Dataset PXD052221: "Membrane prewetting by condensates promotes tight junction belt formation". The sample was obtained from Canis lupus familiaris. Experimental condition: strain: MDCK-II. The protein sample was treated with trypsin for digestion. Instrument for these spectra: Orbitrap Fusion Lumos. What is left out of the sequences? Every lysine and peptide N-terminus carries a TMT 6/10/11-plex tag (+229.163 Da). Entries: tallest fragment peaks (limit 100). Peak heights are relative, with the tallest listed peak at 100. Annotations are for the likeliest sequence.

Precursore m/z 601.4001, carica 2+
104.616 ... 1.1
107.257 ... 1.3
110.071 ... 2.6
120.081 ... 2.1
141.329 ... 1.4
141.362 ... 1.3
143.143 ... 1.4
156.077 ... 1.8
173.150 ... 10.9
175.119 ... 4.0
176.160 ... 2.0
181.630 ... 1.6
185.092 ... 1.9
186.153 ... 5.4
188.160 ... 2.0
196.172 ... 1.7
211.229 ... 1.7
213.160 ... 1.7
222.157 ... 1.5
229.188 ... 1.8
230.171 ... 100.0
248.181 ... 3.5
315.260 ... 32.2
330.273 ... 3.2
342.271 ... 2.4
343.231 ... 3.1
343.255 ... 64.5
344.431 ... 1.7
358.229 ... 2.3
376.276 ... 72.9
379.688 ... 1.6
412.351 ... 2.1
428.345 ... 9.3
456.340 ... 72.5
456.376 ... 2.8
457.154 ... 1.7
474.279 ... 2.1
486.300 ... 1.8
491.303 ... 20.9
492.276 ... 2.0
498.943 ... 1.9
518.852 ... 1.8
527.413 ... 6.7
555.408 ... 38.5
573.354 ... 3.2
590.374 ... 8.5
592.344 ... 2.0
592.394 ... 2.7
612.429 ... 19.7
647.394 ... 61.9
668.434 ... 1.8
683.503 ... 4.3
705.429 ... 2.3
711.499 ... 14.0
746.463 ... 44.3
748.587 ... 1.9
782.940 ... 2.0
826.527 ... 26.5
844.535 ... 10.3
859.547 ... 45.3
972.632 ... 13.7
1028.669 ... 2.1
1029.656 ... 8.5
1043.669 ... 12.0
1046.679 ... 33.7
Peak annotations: 213.160: internal LV, 230.171: intact tag, 315.260: a1, 343.255: b1, 376.276: y1, 428.345: a2, 456.340: b2, 474.279: y2-NH3, 491.303: y2, 527.413: a3, 555.408: b3, 590.374: y3, 592.394: p-H2O(2+), 612.429: b4, 647.394: y4, 683.503: a5, 711.499: b5, 746.463: y5, 826.527: b6, 859.547: y6
Rank 1: LLVGVDK - very high, 99%
Modified residues: only the fixed ones; Precursor mass error: +0.7 ppm; Intensity explained: 79%; Bond coverage: 6 of 6; Protein match: ATP-citrate synthase (ACLY, A0A8C0S4C7); Residues: 185-191; Taxon: Canis lupus; Neutral mass: 1200.786 Da; Residues the ladder does not order: none